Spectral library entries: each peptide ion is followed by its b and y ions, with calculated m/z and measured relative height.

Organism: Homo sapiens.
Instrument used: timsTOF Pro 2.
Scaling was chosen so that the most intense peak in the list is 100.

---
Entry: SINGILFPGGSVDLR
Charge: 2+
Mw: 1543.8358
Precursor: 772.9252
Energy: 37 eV
peaks:
- [288.2030, 40, "y2+"]
- [315.1663, 26, "b3+"]
- [372.1878, 46, "b4+"]
- [485.2718, 62, "b5+"]
- [598.3559, 47, "b6+"]
- [646.3519, 38, "y6+"]
- [703.3734, 48, "y7+"]
- [745.4243, 28, "b7+"]
- [800.4261, 100, "y8+"]
- [842.4771, 32, "b8+"]
- [947.4945, 97, "y9+"]
- [1060.5786, 47, "y10+"]
- [1173.6626, 13, "y11+"]
- [1230.6841, 12, "y12+"]
- [1344.7271, 29, "y13+"]

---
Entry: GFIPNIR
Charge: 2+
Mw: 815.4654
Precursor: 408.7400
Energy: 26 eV
peaks:
- [288.2030, 5, "y2+"]
- [318.1812, 3, "b3+"]
- [402.2459, 9, "y3+"]
- [499.2987, 100, "y4+"]
- [612.3828, 20, "y5+"]
- [642.3610, 1, "b6+"]
- [759.4512, 2, "y6+"]

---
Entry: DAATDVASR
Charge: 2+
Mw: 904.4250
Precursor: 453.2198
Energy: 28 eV
peaks:
- [258.1085, 14, "b3+"]
- [262.1510, 11, "y2+"]
- [333.1881, 32, "y3+"]
- [359.1561, 12, "b4+"]
- [432.2565, 69, "y4+"]
- [474.1831, 9, "b5+"]
- [547.2834, 32, "y5+"]
- [573.2515, 8, "b6+"]
- [648.3311, 100, "y6+"]
- [719.3682, 78, "y7+"]
- [790.4053, 9, "y8+"]

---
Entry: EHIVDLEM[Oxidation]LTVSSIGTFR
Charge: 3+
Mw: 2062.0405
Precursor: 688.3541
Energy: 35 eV
peaks:
- [267.1088, 26, "b2+"]
- [380.1928, 9, "b3+"]
- [423.2350, 27, "y3+"]
- [479.2613, 30, "b4+"]
- [480.2565, 49, "y4+"]
- [492.2288, 49, "b8++"]
- [548.7708, 32, "b9++"]
- [593.3406, 22, "y5+"]
- [594.2882, 77, "b5+"]
- [599.2946, 54, "b10++"]
- [614.3237, 32, "y11++"]
- [648.8289, 30, "b11++"]
- [680.3726, 47, "y6+"]
- [692.3448, 39, "b12++"]
- [707.3723, 59, "b6+"]
- [767.4046, 100, "y7+"]
- [836.4149, 64, "b7+"]
- [866.4730, 54, "y8+"]
- [967.5062, 30, "y17++"]
- [967.5208, 41, "y9+"]
- [983.4503, 45, "b8+"]
- [1080.6047, 38, "y10+"]
- [1096.5343, 13, "b9+"]
- [1197.5820, 13, "b10+"]

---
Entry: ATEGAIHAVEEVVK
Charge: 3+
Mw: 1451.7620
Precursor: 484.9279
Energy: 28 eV
peaks:
- [455.7533, 100, "y8++"]
- [474.2922, 20, "y4+"]
- [512.2953, 97, "y9++"]
- [547.8138, 48, "y10++"]
- [576.3246, 86, "y11++"]
- [603.3348, 39, "y5+"]
- [640.8459, 54, "y12++"]
- [691.3698, 81, "y13++"]
- [702.4033, 78, "y6+"]
- [773.4404, 77, "y7+"]
- [850.4418, 52, "b9+"]
- [910.4993, 65, "y8+"]

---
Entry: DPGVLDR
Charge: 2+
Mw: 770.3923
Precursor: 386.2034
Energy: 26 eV
peaks:
- [213.0870, 12, "b2+"]
- [270.1085, 16, "b3+"]
- [290.1459, 9, "y2+"]
- [369.1768, 10, "b4+"]
- [403.2299, 40, "y3+"]
- [482.2609, 10, "b5+"]
- [502.2984, 17, "y4+"]
- [559.3198, 100, "y5+"]
- [656.3726, 8, "y6+"]

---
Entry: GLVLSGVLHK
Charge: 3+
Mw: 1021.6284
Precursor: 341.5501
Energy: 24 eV
peaks:
- [284.1717, 58, "y2+"]
- [397.2558, 67, "y3+"]
- [496.3242, 69, "y4+"]
- [553.3456, 57, "y5+"]
- [640.3777, 100, "y6+"]
- [753.4617, 28, "y7+"]
- [852.5302, 84, "y8+"]

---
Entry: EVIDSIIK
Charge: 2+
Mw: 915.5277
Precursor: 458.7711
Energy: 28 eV
peaks:
- [229.1183, 29, "b2+"]
- [260.1969, 36, "y2+"]
- [373.2809, 26, "y3+"]
- [457.2293, 21, "b4+"]
- [460.3130, 74, "y4+"]
- [575.3399, 54, "y5+"]
- [688.4240, 100, "y6+"]
- [787.4924, 8, "y7+"]

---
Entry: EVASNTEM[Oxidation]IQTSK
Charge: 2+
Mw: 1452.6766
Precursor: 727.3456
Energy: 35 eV
peaks:
- [300.1554, 100, "b3+"]
- [335.1925, 36, "y3+"]
- [387.1874, 50, "b4+"]
- [463.2511, 38, "y4+"]
- [723.3705, 10, "y6+"]
- [852.4131, 47, "y7+"]
- [878.3560, 21, "b8+"]
- [953.4608, 20, "y8+"]
- [1067.5038, 50, "y9+"]
- [1154.5358, 53, "y10+"]
- [1225.5729, 38, "y11+"]

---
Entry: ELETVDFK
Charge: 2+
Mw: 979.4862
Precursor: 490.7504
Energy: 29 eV
peaks:
- [294.1812, 94, "y2+"]
- [409.2082, 76, "y3+"]
- [508.2766, 40, "y4+"]
- [609.3243, 100, "y5+"]
- [738.3668, 71, "y6+"]

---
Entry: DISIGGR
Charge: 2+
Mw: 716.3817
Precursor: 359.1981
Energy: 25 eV
peaks:
- [289.1619, 23, "y3+"]
- [316.1503, 6, "b3+"]
- [402.2459, 18, "y4+"]
- [489.2780, 100, "y5+"]
- [602.3621, 10, "y6+"]

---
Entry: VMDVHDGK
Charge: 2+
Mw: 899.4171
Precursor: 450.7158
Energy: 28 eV
peaks:
- [319.1612, 29, "y3+"]
- [346.1431, 34, "b3+"]
- [456.2201, 40, "y4+"]
- [555.2885, 15, "y5+"]
- [582.2704, 30, "b5+"]
- [670.3155, 100, "y6+"]
- [697.2974, 33, "b6+"]
- [801.3560, 56, "y7+"]